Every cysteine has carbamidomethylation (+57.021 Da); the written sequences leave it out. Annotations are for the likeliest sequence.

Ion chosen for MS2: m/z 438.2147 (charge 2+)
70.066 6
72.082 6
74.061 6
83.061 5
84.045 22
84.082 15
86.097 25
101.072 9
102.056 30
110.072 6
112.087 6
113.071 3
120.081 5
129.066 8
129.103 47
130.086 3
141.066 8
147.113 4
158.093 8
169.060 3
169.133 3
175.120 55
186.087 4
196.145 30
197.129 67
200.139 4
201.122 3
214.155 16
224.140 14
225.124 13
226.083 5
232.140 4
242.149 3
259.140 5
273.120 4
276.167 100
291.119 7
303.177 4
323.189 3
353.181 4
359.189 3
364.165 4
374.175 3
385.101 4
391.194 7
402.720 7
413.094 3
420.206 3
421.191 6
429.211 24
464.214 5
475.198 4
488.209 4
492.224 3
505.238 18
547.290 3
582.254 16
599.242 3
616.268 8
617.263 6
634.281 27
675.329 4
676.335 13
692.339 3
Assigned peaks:
| m/z | ion |
|---|---|
| 175.120 | y1 |
| 276.167 | y2 |
| 391.194 | y3 |
| 505.238 | y4 |
| 634.281 | y5 |
| 242.149 | b2 |
| 158.093 | y1-NH3 |
| 259.140 | y2-NH3 |
| 488.209 | y4-NH3 |
| 616.268 | y5-H2O |
| 224.140 | b2-H2O |
| 225.124 | b2-NH3 |
| 353.181 | b3-H2O |
| 582.254 | b5-H2O |
| 101.072 | a1 |
| 214.155 | a2 |
| 429.211 | precursor-H2O++ |
| 74.061 | T immonium |
| 84.045 | E-H2O immonium |
| 86.097 | L/I immonium |
| 102.056 | E immonium |
| 112.087 | R-NH3 immonium |
Potential peptides:
1. QLENDTR	0.99
Modified residues: none | Calculated monoisotopic mass: 874.4145 Da | Precursor error: +0.4 ppm | Share of listed intensity explained: 56% | Backbone bonds with an ion: 5 of 6 | Organism: Homo sapiens | Precursor neutral mass: 874.415 Da
Looks chimeric with: ANSIQGCK, charge 2, m/z 439.21; its peaks: y1 147.113, b2 186.087, b3 273.120, y3 364.165, y4 492.224, y6 692.339

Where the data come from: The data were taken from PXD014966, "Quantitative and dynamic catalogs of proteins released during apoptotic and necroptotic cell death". Origin (species): Homo sapiens. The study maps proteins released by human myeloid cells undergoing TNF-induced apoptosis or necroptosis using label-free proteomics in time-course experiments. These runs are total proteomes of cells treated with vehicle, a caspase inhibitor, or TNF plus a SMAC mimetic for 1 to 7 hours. Urea denaturation and sonication, DTT reduction, iodoacetamide alkylation, LysC/trypsin overnight digestion, C18 StageTip cleanup; label-free LC-MS/MS on Orbitrap instruments. The peptides come from proteins digested with trypsin. Fragmentation by HCD.